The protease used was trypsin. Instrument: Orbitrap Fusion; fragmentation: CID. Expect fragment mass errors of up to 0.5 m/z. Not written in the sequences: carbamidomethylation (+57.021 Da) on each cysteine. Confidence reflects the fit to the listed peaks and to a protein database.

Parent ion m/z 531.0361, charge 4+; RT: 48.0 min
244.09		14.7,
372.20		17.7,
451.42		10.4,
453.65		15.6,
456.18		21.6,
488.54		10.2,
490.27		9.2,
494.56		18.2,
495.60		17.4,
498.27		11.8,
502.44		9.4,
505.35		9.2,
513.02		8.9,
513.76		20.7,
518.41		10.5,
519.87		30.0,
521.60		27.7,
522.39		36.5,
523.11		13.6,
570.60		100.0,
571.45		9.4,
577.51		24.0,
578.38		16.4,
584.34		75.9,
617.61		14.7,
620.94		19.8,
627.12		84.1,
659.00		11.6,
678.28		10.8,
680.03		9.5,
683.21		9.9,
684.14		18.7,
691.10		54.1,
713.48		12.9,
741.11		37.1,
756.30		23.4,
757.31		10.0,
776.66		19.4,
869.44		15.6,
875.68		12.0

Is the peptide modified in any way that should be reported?
Nope.

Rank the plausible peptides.
AGDQPTADLLTQRLEVHEK
Confidence: 0.99

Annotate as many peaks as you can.
b3 = 244.09 | b4 = 372.20 | y8++ = 519.87 | y9++ = 570.60 | y15+++ = 584.34 | y10++ = 627.12 | y12++ or b14++ = 741.11 | b8 = 756.30 | b8 M+1 = 757.31 | y13++ = 776.66 | b9 = 869.44 | y15++ = 875.68

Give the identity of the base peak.
At m/z 570.60: y9++, corresponding to the last 9 residues (TQRLEVHEK), charge 2+.

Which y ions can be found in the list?
y8, y9, y10, y13 and y15.